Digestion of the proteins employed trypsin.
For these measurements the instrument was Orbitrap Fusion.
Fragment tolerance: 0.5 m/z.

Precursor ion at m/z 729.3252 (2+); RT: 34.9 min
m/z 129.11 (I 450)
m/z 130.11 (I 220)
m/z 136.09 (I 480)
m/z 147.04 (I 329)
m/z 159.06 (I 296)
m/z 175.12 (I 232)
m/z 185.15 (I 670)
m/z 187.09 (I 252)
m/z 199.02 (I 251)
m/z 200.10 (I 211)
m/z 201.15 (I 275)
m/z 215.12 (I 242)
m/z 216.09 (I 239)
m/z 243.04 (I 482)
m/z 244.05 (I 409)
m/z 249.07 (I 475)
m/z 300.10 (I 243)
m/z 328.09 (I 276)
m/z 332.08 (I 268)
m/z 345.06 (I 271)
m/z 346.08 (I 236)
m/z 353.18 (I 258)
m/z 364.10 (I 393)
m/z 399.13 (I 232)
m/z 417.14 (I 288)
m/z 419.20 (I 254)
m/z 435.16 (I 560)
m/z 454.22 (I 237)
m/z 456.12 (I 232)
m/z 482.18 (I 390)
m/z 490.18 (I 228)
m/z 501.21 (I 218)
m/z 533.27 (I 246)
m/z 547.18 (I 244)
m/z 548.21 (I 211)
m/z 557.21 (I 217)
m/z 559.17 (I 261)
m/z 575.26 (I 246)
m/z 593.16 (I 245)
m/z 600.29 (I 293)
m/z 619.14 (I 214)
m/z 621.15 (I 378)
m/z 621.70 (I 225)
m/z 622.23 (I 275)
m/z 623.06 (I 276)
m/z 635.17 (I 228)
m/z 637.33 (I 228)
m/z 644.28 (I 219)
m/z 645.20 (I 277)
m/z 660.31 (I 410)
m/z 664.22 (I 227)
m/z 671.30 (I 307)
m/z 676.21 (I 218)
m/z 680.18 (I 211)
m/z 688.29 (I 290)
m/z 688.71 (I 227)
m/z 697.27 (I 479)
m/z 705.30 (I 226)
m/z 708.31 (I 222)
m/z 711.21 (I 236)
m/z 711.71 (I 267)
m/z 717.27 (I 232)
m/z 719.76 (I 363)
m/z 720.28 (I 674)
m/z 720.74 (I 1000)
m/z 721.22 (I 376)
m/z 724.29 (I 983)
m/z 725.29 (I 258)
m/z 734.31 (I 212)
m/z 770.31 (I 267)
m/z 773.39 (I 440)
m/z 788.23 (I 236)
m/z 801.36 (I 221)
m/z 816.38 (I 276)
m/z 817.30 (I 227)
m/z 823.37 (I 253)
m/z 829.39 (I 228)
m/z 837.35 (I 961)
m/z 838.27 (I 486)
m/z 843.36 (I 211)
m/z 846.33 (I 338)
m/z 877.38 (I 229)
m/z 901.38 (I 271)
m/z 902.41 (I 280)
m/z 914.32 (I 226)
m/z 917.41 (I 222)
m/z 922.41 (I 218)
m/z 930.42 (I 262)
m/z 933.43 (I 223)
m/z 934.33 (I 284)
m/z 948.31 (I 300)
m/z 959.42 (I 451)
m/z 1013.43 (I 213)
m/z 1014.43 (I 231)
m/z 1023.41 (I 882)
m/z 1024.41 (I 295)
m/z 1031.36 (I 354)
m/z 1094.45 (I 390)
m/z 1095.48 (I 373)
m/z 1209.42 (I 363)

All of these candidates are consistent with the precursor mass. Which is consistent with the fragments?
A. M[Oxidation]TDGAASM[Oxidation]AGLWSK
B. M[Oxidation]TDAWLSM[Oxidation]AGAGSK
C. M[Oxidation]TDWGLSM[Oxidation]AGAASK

M[Oxidation]TDAWLSM[Oxidation]AGAGSK, labeled B.

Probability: 0.99
Ion assignments: 129.11: y1-H2O, 147.04: y1, 159.06: imm(W), 249.07: b2, 364.10: b3, 417.14: b4-H2O, 419.20: y5, 435.16: b4, 490.18: y6, 593.16: a5, 621.15: b5, 637.33: y7, 720.28: prec-H2O++, 724.29: y8, 725.29: y8 isotope, 734.31: b6, 837.35: y9, 838.27: y9 isotope, 1023.41: y10, 1024.41: y10 isotope, 1094.45: y11, 1209.42: y12